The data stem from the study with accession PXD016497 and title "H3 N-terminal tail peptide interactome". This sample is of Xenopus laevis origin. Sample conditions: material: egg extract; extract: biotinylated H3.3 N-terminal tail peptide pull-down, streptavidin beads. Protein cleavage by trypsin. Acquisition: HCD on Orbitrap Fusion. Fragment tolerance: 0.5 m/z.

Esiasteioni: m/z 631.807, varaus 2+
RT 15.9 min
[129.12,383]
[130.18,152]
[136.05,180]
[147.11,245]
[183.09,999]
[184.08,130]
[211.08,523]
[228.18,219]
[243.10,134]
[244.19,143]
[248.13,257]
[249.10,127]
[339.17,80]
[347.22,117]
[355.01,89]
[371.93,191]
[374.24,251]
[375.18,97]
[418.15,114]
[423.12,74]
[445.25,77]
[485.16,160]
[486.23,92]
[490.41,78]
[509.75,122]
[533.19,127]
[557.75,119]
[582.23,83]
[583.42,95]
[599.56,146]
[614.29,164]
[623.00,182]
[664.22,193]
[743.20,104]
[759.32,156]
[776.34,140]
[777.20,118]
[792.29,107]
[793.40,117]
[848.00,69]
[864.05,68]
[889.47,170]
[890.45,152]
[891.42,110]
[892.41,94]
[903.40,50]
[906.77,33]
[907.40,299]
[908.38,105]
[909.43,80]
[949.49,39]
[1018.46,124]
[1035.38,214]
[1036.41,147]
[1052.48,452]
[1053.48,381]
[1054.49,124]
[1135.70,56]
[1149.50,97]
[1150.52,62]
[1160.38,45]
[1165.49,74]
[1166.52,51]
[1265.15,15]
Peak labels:
| m/z | ion |
|---|---|
| 147.11 | y1 +K |
| 248.13 | y2 +T |
| 347.22 | y3 +V |
| 418.15 | y4 +A |
| 533.19 | y5 +D |
| 664.22 | y6 +M |
| 792.29 | y7 +Q |
| 907.40 | y8 +D |
| 1035.38 | y9 +Q |
| 1149.50 | y10 +N |
| 228.18 | b2 +LN |
| 129.12 | y1-H2O |
| 889.47 | y8-H2O |
| 445.25 | y8-H2O^2 |
| 1018.46 | y9-NH3 |
| 211.08 | b2-NH3 |
| 339.17 | b3-NH3 |
| 582.23 | b5-NH3 |
| 623.00 | prec-H2O^2 |
| 908.38 | y8 M+1 |
| 1036.41 | y9 M+1 |
| 1150.52 | y10 M+1 |
First choice: LNQDQMDAVTK
Match confidence: high
Other contenders: -
Share of listed intensity explained: 39%
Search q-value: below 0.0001
Measured neutral mass: 1261.599 Da